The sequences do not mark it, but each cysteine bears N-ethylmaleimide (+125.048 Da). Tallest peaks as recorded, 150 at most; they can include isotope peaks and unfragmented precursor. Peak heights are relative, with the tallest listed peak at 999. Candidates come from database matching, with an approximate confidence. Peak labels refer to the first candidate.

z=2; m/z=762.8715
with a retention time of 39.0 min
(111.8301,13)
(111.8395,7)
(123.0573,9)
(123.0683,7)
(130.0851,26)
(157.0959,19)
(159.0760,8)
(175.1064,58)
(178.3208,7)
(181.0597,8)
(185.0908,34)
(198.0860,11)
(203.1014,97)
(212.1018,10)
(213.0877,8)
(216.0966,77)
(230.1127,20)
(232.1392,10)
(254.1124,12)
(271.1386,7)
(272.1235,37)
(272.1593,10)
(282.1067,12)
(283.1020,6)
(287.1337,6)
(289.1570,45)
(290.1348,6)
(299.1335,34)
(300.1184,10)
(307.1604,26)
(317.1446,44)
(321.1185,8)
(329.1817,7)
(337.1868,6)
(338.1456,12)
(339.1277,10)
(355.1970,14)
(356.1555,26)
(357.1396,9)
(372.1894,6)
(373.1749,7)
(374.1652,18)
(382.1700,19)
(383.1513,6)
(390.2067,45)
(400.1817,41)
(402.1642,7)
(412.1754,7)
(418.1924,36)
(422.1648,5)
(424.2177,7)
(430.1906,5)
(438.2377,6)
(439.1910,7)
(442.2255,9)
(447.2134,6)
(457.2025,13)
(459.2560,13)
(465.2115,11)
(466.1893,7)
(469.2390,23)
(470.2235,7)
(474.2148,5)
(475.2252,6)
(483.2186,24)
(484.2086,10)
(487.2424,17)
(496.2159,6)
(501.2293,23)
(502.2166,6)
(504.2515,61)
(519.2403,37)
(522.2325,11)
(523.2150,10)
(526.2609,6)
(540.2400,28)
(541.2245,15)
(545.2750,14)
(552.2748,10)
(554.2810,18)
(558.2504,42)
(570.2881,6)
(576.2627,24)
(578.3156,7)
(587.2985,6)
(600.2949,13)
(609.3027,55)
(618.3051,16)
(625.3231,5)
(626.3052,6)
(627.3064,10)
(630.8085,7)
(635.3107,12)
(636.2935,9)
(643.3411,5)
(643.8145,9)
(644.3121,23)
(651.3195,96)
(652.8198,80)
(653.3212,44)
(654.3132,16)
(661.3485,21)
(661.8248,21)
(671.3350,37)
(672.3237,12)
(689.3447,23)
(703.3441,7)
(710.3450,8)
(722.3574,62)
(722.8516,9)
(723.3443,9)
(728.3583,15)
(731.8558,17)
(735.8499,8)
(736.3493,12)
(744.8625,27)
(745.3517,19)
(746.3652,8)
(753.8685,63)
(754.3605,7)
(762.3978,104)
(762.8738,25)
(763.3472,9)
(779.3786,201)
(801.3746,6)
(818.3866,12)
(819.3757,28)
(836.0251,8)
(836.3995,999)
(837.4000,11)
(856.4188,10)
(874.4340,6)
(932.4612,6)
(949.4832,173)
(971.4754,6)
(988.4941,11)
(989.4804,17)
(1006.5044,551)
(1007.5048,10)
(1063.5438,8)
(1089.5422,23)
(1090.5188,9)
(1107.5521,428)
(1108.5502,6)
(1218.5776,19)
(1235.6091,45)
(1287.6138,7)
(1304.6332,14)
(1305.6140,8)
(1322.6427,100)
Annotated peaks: 232.14 is y2 +GR, 390.21 is y4 +TG, 504.25 is y5 +N, 651.32 is y6 +F, 722.36 is y7 +A, 779.38 is y8 +G, 836.40 is y9 +G, 949.48 is y10 +I, 1006.50 is y11 +G, 1107.55 is y12 +T, 554.28 is y12^2, 1235.61 is y13 +Q, 618.31 is y13^2, 1322.64 is y14 +S, 661.82 is y14^2, 203.10 is b2 +TT, 290.13 is b3 +S, 418.19 is b4 +Q, 519.24 is b5 +T, 576.26 is b6 +G, 689.34 is b7 +I, 746.37 is b8 +G, 818.39 is y9-H2O, 819.38 is y9-NH3, 932.46 is y10-NH3, 988.49 is y11-H2O, 989.48 is y11-NH3, 1089.54 is y12-H2O, 1090.52 is y12-NH3, 545.28 is y12-H2O^2, 609.30 is y13-H2O^2, 1304.63 is y14-H2O, 1305.61 is y14-NH3, 652.82 is y14-H2O^2, 703.34 is y15-H2O^2, 185.09 is b2-H2O, 272.12 is b3-H2O, 400.18 is b4-H2O, 501.23 is b5-H2O, 502.22 is b5-NH3, 558.25 is b6-H2O, 671.34 is b7-H2O, 672.32 is b7-NH3, 728.36 is b8-H2O, 856.42 is b10-H2O, 1218.58 is b13-H2O, 175.11 is a2, 661.35 is a7, 753.87 is prec-H2O^2, 754.36 is prec-NH3^2, 762.87 is prec^2, 159.08 is internal TG, 198.09 is internal SQ-H2O, 212.10 is internal QT-H2O, 216.10 is internal SQ, 230.11 is internal QT, 272.16 is internal TGI, 287.13 is internal QTG, 299.13 is internal TSQ-H2O, 317.14 is internal TSQ, 329.18 is internal TGIG, 374.17 is internal SQTG, 653.32 is y14-H2O^2 iso1, 837.40 is y9 iso1, 1007.50 is y11 iso1, 1108.55 is y12 iso1
Best candidate: TTSQTGIGGAFNTGGR (confident)
PTMs: none
Elemental formula: C62H101N21O24
Theoretical neutral mass: 1523.7328 Da
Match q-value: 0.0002
Order not shown by the fragments: T13-G14, G15-R16

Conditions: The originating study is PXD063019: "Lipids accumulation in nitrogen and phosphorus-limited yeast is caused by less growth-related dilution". The study covers Yarrowia lipolytica and Rhodotorula toruloides. The sample: strain: IFO0880; material: cells; method: label-free data-dependent acquisition, Orbitrap Fusion Lumos. Proteins were cut into peptides with trypsin. Fragmentation was done with HCD.